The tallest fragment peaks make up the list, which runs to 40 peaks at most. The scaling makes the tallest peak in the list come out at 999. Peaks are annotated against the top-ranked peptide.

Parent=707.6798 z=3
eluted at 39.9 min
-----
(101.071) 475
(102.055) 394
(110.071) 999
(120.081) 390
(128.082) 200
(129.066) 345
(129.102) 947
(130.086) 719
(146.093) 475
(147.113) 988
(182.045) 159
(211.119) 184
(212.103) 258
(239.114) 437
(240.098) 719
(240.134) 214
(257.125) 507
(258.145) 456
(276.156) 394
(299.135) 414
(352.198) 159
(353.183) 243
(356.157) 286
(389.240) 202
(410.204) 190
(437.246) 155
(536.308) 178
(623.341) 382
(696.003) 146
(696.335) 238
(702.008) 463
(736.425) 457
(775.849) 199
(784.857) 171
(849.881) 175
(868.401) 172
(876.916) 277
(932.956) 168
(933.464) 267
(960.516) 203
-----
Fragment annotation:
| m/z | ion |
|---|---|
| 147.113 | y1 +K |
| 276.156 | y2 +E |
| 389.240 | y3 +L |
| 536.308 | y4 +F |
| 623.341 | y5 +S |
| 736.425 | y6 +L |
| 437.246 | y7++ +H |
| 960.516 | y8 +S |
| 932.956 | y17++ |
| 257.125 | b2 +QQ |
| 129.102 | y1-H2O |
| 130.086 | y1-NH3 |
| 258.145 | y2-H2O |
| 239.114 | b2-H2O |
| 240.098 | b2-NH3 |
| 352.198 | b3-H2O |
| 353.183 | b3-NH3 |
| 410.204 | b4-NH3 |
| 784.857 | b15-NH3++ |
| 101.071 | a1 |
| 702.008 | parent-NH3+++ |
| 212.103 | internal PN |
| 299.135 | internal PNS |
| 356.157 | internal GPNS |
| 102.055 | E immonium |
| 110.071 | H immonium |
| 120.081 | F immonium |
| 933.464 | y17++ M+1 |
Best hit: QQLGPNSGEVESHLSFLEK with a sodium ion in place of a proton (+21.982 Da); the site is not settled - probable
Source protein: Apolipoprotein A-IV (Apoa4, P06728)
Protein's organism: Mus musculus
Observed mass: 2120.018 Da

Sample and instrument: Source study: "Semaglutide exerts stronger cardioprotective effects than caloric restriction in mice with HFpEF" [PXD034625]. Sample from Mus musculus. Recorded for this sample: material: blood plasma. Protein digestion was performed with trypsin. Note that fragmentation was by HCD.